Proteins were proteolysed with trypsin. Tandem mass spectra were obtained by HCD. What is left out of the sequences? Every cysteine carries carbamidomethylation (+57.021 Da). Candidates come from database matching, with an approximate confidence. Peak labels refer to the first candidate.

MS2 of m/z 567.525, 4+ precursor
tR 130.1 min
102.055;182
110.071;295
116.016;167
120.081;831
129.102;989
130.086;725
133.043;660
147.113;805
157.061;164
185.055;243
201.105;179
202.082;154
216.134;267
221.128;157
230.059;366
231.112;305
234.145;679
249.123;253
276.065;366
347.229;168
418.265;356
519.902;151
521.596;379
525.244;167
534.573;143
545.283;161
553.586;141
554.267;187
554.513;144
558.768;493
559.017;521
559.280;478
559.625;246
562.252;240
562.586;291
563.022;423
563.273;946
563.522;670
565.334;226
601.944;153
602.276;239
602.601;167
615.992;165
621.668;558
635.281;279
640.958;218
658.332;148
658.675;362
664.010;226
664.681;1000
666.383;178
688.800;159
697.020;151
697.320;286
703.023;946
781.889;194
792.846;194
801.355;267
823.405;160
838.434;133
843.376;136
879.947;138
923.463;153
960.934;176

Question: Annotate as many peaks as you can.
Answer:
102.055: Imm-E
110.071: Imm-H
120.081: Imm-F
129.102: y1-H2O
130.086: y1-NH3
133.043: a1
147.113: y1
216.134: y2-H2O
221.128: int. TF-CO
231.112: int. TF-H2O
234.145: y2
249.123: int. TF
276.065: b2
347.229: y3
418.265: y4
534.573: b13^3
563.022: parent-H2O^4
563.273: parent-NH3^4
563.522: parent-NH3^4 M+1
565.334: y5
621.668: y16^3
640.958: b16^3
664.681: y17^3
666.383: y6
688.800: b11-NH3^2
703.023: y18^3
792.846: b13-NH3^2
801.355: b13^2
843.376: b14-NH3^2
960.934: b16^2

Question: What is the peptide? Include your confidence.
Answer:
1. CDEGVERYIRDAHTFALSK | confident, 99%

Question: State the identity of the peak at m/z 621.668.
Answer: What appears at m/z 621.668 is y16^3, namely the last 16 residues (GVERYIRDAHTFALSK), charge 3+.

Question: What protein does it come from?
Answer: Rho GTPase-activating protein 35 (ARHGAP35, Q9NRY4), residues 202 to 220.

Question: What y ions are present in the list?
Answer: y1, y2, y3, y4, y5, y6, y16, y17 and y18.